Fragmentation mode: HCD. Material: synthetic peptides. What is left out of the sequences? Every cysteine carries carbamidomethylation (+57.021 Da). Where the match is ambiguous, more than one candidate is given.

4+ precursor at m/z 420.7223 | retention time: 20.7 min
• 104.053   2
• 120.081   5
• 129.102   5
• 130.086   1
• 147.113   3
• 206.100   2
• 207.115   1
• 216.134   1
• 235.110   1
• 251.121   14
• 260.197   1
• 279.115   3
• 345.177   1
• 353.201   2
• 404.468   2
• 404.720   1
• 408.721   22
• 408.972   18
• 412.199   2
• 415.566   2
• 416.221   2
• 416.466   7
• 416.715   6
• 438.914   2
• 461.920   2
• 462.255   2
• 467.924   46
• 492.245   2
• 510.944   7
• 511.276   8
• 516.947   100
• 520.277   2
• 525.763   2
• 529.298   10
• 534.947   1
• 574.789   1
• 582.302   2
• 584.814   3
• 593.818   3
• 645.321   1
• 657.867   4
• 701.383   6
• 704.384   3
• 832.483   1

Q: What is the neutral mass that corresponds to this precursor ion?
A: The expression (m/z − 1.00728) × 4 evaluates to 1678.860 Da.

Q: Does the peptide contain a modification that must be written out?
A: Negative.

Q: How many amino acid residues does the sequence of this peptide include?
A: It has 14 residues.

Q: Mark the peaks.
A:
* 147.113 = y(1)+ +K
* 260.197 = y(2)+ +L
* 704.384 = y(6)+
* 832.483 = y(7)+ +K
* 529.298 = y(9)++ +PQ
* 353.201 = y(9)+++
* 593.818 = y(10)++ +E
* 657.867 = y(11)++ +K
* 438.914 = y(11)+++
* 701.383 = y(12)++ +S
* 467.924 = y(12)+++
* 516.947 = y(13)+++ +F
* 279.115 = b(2)+ +MF
* 129.102 = y(1)-H2O+
* 130.086 = y(1)-NH3+
* 584.814 = y(10)-H2O++
* 251.121 = a(2)+
* 416.221 = parent-H2O++++
* 416.466 = parent-NH3++++
* 207.115 = int. FS-CO
* 216.134 = int. SK
* 235.110 = int. FS
* 345.177 = int. SKE
* 492.245 = int. FSKE
* 104.053 = M immonium
* 120.081 = F immonium
* 416.715 = parent-NH3++++ M+1

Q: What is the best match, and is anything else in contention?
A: MFSKEPQKSEEVLK
Certainty: 99%

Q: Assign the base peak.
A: m/z 516.947 is identified as y(13)+++, representing the last 13 residues (FSKEPQKSEEVLK), charge 3+.

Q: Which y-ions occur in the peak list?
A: y1, y2, y6, y7, y9, y10, y11, y12 and y13.

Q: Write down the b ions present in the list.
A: b2.

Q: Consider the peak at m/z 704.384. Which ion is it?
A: m/z 704.384 is y(6)+: the last 6 residues (SEEVLK), charge 1+.